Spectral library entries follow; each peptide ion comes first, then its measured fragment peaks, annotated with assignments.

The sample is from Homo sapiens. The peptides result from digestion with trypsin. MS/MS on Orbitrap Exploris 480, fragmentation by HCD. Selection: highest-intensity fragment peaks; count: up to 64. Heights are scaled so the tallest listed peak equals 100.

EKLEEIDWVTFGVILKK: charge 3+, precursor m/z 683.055
moz 120.081 int 82 ion imm(F);
moz 129.066 int 17;
moz 129.102 int 95 ion y1-H2O;
moz 130.065 int 29;
moz 130.086 int 9 ion y1-NH3;
moz 132.078 int 17;
moz 136.076 int 68;
moz 147.113 int 24 ion y1;
moz 159.092 int 72 ion imm(W);
moz 173.128 int 9;
moz 175.119 int 18;
moz 197.128 int 9;
moz 201.124 int 19;
moz 215.116 int 12;
moz 215.139 int 10;
moz 221.093 int 8;
moz 221.128 int 12;
moz 226.083 int 12;
moz 228.135 int 10;
moz 228.469 int 100;
moz 229.118 int 11;
moz 231.098 int 11;
moz 233.128 int 19;
moz 240.135 int 25 ion b2-H2O;
moz 243.109 int 54;
moz 243.135 int 8;
moz 258.144 int 10 ion b2;
moz 270.182 int 10 ion internal GVI;
moz 275.208 int 14 ion y2;
moz 283.145 int 20;
moz 284.139 int 14;
moz 342.179 int 15;
moz 353.217 int 8 ion b3-H2O;
moz 371.228 int 11 ion b3;
moz 382.171 int 10;
moz 387.201 int 9 ion internal WVT;
moz 388.291 int 14 ion y3;
moz 470.237 int 15;
moz 489.277 int 9;
moz 504.283 int 9;
moz 583.319 int 13;
moz 583.457 int 18;
moz 598.844 int 17;
moz 629.313 int 8 ion b5;
moz 657.466 int 27 ion y6;
moz 658.458 int 8;
moz 665.492 int 36;
moz 666.487 int 10;
moz 677.321 int 10;
moz 691.876 int 8;
moz 724.380 int 9 ion b6-H2O;
moz 740.405 int 10;
moz 778.373 int 10;
moz 804.534 int 26 ion y7;
moz 812.901 int 14;
moz 839.421 int 20 ion b7-H2O;
moz 857.432 int 26 ion b7;
moz 869.446 int 16;
moz 905.584 int 74 ion y8;
moz 1005.638 int 9;
moz 1025.513 int 9;
moz 1043.504 int 18 ion b8;
moz 1119.539 int 17;
moz 1196.693 int 13
Match confidence: 0.99

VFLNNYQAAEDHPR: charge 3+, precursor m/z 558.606
moz 120.081 int 67 ion imm(F);
moz 127.087 int 15;
moz 129.102 int 79;
moz 130.086 int 13;
moz 136.076 int 100 ion imm(Y);
moz 147.113 int 16;
moz 155.080 int 18;
moz 173.128 int 19;
moz 175.119 int 51 ion y1;
moz 199.181 int 12;
moz 215.139 int 14;
moz 219.149 int 19 ion a2;
moz 228.453 int 18;
moz 228.486 int 13;
moz 272.173 int 14 ion y2;
moz 285.167 int 14;
moz 292.697 int 18;
moz 359.167 int 11;
moz 361.227 int 33;
moz 375.224 int 35;
moz 376.190 int 16;
moz 379.681 int 11;
moz 409.231 int 16 ion y3;
moz 413.225 int 46;
moz 414.239 int 14;
moz 416.742 int 14;
moz 425.748 int 15;
moz 428.206 int 25;
moz 429.583 int 24;
moz 457.215 int 12;
moz 466.278 int 16;
moz 472.594 int 11;
moz 472.932 int 11;
moz 475.283 int 12;
moz 476.733 int 14;
moz 489.278 int 34;
moz 509.794 int 39;
moz 513.311 int 14;
moz 518.799 int 29;
moz 524.249 int 19 ion y4;
moz 528.288 int 20;
moz 541.778 int 12;
moz 548.634 int 12;
moz 549.301 int 12;
moz 552.334 int 13;
moz 556.282 int 20;
moz 566.336 int 36;
moz 575.338 int 28;
moz 584.389 int 14;
moz 588.346 int 45;
moz 609.281 int 11;
moz 612.382 int 15;
moz 653.301 int 11 ion y5;
moz 703.374 int 83;
moz 724.341 int 28 ion y6;
moz 758.357 int 28;
moz 787.841 int 14;
moz 788.332 int 21;
moz 795.365 int 20 ion y7;
moz 816.457 int 46;
moz 855.408 int 29;
moz 923.424 int 14 ion y8;
moz 945.497 int 32;
moz 952.462 int 13
Match confidence: 0.99

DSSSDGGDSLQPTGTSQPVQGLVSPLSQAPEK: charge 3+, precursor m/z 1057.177
moz 129.102 int 6 ion y1-H2O;
moz 147.113 int 9 ion y1;
moz 169.134 int 21 ion internal PV-CO;
moz 197.128 int 12 ion internal PV;
moz 216.097 int 7 ion internal SQ;
moz 227.103 int 8 ion internal PE;
moz 228.469 int 14;
moz 272.088 int 9 ion b3-H2O;
moz 299.171 int 10 ion internal QGL;
moz 325.187 int 24 ion internal QPV;
moz 357.176 int 10 ion internal PTGT;
moz 359.119 int 6 ion b4-H2O;
moz 373.207 int 49 ion y3;
moz 382.208 int 12 ion internal PVQG;
moz 432.134 int 9;
moz 435.242 int 8 ion y8++;
moz 444.248 int 23 ion y4;
moz 461.234 int 9;
moz 467.299 int 6;
moz 495.296 int 11;
moz 497.270 int 8 ion internal PLSQA;
moz 519.154 int 7;
moz 536.248 int 9;
moz 537.231 int 8;
moz 554.254 int 26;
moz 572.267 int 36 ion internal PTGTSQ;
moz 584.304 int 15;
moz 588.186 int 7 ion b7-H2O;
moz 594.361 int 8 ion internal PVQGLV;
moz 606.197 int 9 ion b7;
moz 659.336 int 22 ion y6;
moz 668.363 int 7 ion y13-H2O++;
moz 703.210 int 6 ion b8-H2O;
moz 721.222 int 12 ion b8;
moz 750.381 int 6;
moz 768.389 int 12;
moz 775.433 int 14 ion y15++;
moz 790.243 int 11 ion b9-H2O;
moz 808.255 int 12 ion b9;
moz 853.480 int 6;
moz 869.471 int 72 ion y8;
moz 885.318 int 10;
moz 896.448 int 16;
moz 903.331 int 17 ion b10-H2O;
moz 921.339 int 17 ion b10;
moz 953.472 int 11;
moz 956.504 int 100 ion y9;
moz 1013.364 int 10;
moz 1031.378 int 19 ion b11-H2O;
moz 1049.394 int 35 ion b11;
moz 1052.560 int 8 ion y21-NH3++;
moz 1053.039 int 8;
moz 1055.573 int 53 ion y10;
moz 1061.069 int 23 ion y21++;
moz 1061.565 int 33 ion y21++ isotope;
moz 1062.053 int 17;
moz 1066.549 int 8;
moz 1165.625 int 9;
moz 1168.654 int 13 ion y11;
moz 1225.675 int 52 ion y12;
moz 1336.709 int 14 ion y13-NH3;
moz 1353.727 int 22 ion y13;
moz 1549.857 int 42 ion y15;
moz 1620.675 int 7 ion b17
Match confidence: 0.99